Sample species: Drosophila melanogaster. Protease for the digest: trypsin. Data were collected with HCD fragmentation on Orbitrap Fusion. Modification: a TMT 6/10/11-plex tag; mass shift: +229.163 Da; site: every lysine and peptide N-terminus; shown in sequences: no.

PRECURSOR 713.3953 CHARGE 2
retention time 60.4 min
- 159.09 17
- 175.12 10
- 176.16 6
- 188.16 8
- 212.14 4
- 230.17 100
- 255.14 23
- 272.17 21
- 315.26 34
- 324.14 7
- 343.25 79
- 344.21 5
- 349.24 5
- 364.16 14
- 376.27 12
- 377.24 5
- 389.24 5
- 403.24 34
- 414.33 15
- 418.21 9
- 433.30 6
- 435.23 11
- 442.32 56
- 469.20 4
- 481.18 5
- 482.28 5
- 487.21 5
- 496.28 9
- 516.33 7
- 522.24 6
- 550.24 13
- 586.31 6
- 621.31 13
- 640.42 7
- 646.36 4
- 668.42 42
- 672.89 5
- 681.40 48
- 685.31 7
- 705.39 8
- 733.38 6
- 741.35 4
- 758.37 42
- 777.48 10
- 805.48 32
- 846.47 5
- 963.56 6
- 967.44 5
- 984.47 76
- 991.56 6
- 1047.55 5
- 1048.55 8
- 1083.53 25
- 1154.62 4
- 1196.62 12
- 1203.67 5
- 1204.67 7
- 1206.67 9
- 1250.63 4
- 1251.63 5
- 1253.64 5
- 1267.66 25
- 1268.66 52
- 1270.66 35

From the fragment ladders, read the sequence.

The neutral mass of the precursor (m/z 713.3953, 2+) is 1424.776 Da.

y fragments, read from the C-terminus, starting with one water and one proton (19.018):
y1 175.12: +156.10 = R
y2 272.17: +97.05 = P
y3 435.23: +163.06 = Y
y4 621.31: +186.08 = W
y5 758.37: +137.06 = H
y7 984.47: +226.10 = tentatively E + P, order unknown
y8 1083.53: +99.06 = V
Interval from the last y ion to the full peptide (MH+): 342.25 = L/I with the terminal +229.16

b ladder as read from the N-terminus, with a proton (1.007) as the base:
b1 343.25: +342.24 = L/I with the terminal +229.16
b2 442.32: +99.07 = V
b4 668.42: +226.10 = tentatively E + P, order unknown
b5 805.48: +137.06 = H
b6 991.56: +186.08 = W
b7 1154.62: +163.06 = Y
MH+ minus water minus the last b ion: 253.15 = tentatively P + R, order unknown

Combined: LV{226.10}HWYPR. These steps give only the mass of each gap. I and L are not distinguished.

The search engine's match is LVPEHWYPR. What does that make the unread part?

- PE: calculated 226.095, observed 226.10
Calculated mass 1424.777 Da; observed 1424.776 Da.

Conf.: secure, 99%
Fragment matches: 159.09 is immonium W; 175.12 is y1; 230.17 is tag ion; 255.14 is y2-NH3; 272.17 is y2; 315.26 is a1; 324.14 is internal HW; 343.25 is b1; 364.16 is internal PEH; 403.24 is b5++; 414.33 is a2; 418.21 is y3-NH3; 435.23 is y3; 442.32 is b2; 487.21 is internal HWY; 496.28 is b6++; 550.24 is internal PEHW; 621.31 is y4; 640.42 is a4; 668.42 is b4; 741.35 is y5-NH3; 758.37 is y5; 777.48 is a5; 805.48 is b5; 963.56 is a6; 967.44 is y7-NH3; 984.47 is y7; 991.56 is b6; 1083.53 is y8; 1154.62 is b7